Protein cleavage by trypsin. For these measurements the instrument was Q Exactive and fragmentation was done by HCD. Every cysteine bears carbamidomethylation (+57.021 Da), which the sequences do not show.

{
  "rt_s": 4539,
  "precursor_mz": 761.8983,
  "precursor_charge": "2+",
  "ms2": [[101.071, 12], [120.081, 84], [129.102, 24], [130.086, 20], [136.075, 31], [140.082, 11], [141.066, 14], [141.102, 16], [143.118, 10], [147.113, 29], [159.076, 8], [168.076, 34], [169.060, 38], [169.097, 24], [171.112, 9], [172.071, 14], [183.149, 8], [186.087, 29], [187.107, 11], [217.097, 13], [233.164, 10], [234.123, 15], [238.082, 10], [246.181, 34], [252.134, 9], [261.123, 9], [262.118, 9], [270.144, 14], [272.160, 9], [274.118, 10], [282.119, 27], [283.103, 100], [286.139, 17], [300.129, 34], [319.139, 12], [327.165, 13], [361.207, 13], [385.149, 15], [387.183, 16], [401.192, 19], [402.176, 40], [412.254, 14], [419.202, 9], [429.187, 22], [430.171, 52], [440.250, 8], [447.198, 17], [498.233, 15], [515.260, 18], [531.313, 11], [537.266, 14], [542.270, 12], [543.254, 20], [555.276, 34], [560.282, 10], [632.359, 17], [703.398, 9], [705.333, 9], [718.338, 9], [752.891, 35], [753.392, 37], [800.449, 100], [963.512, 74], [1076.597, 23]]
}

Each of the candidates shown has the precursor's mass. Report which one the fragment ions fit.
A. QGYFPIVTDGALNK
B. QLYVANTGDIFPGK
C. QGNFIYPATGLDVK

C. Series b and y, matched ions: 2 for A, 1 for B and 13 for C.

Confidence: 0.99
Ions assigned:
101.071	a1
120.081	F immonium
129.102	y1-H2O
130.086	y1-NH3
136.075	Y immonium
141.066	int(TG-H2O)
141.102	int(PA-CO)
143.118	int(GL-CO)
147.113	y1
159.076	int(TG)
168.076	b2-H2O
169.060	b2-NH3
169.097	int(PA)
171.112	int(GL)
172.071	int(GN)
186.087	b2
234.123	int(NF-CO)
246.181	y2
252.134	int(PAT-H2O)
261.123	int(YP)
262.118	int(NF)
270.144	int(PAT)
272.160	int(TGL)
282.119	b3-H2O
283.103	b3-NH3
286.139	int(GLD)
300.129	b3
319.139	int(GNF)
327.165	int(PATG)
361.207	y3
387.183	int(TGLD)
419.202	a4
429.187	b4-H2O
430.171	b4-NH3
440.250	int(PATGL)
447.198	b4
531.313	y5
542.270	b5-H2O
543.254	b5-NH3
555.276	int(PATGLD)
560.282	b5
632.359	y6
703.398	y7
705.333	b6-H2O
752.891	precursor-H2O++
753.392	precursor-H2O++ 13C
800.449	y8
963.512	y9
1076.597	y10